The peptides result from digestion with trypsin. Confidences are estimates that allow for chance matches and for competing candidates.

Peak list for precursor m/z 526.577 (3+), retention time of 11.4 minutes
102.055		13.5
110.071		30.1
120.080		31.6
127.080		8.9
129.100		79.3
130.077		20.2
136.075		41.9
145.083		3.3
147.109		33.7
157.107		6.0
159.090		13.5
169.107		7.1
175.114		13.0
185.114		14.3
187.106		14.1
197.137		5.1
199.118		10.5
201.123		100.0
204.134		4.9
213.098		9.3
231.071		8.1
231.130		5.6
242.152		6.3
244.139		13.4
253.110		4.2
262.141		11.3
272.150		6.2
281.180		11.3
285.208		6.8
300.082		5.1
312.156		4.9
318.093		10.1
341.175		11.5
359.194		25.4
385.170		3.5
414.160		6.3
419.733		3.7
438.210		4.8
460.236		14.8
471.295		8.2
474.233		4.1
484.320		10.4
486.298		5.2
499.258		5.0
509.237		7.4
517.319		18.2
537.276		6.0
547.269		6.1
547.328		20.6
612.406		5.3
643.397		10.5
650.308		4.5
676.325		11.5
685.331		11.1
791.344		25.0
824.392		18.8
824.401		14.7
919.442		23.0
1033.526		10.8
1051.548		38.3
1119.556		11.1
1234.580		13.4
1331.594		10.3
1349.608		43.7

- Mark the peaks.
  102.06 -> immonium E; 201.12 -> a2; 262.14 -> y2; 300.08 -> DDS-H2O internal; 318.09 -> DDS internal; 359.19 -> y3; 460.24 -> y4; 676.33 -> y6; 791.34 -> y7; 919.44 -> y8; 1119.56 -> y10; 1234.58 -> y11; 1331.59 -> y12-H2O; 1349.61 -> y12

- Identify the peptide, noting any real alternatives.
  DLDDSIKDSETPDK (prob. 99%)